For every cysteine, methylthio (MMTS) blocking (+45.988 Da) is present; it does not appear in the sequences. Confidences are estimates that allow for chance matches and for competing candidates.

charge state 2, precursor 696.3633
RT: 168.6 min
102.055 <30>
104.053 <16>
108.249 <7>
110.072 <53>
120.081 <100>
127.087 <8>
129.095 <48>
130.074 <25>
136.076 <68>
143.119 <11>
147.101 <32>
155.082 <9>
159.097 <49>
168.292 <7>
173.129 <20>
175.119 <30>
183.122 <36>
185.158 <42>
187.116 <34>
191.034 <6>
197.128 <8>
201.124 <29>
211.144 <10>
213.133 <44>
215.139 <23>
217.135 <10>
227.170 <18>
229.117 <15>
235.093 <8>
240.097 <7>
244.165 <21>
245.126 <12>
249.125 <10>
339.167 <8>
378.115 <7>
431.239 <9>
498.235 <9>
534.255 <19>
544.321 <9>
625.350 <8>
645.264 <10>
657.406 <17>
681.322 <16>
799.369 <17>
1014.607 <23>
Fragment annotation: 175.12 (y1) | 431.24 (y3) | 544.32 (y4) | 657.41 (y5) | 1014.61 (y8) | 378.12 (b3) | 235.09 (a2) | 120.08 (Imm-F)
Peptide candidates:
1) ICDPFLLLQQR, probability 0.95
Mods: only the fixed ones | Elemental formula: C62H102N16O16S2 | Precursor error: +1.4 ppm | Explained intensity: 20% | Bond coverage: 5 of 10 | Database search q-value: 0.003 | Taxon: Gallus gallus | Measured neutral mass: 1390.712 Da | Order not shown by the fragments: I1-D3, P4-L6

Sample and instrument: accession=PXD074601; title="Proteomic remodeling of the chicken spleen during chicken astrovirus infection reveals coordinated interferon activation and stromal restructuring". Sample species: Gallus gallus. Sample details: strain: specific-pathogen-free White Leghorn; material: spleen; time: 4 days post-infection. Protein cleavage by trypsin. Source instrument: Q Exactive.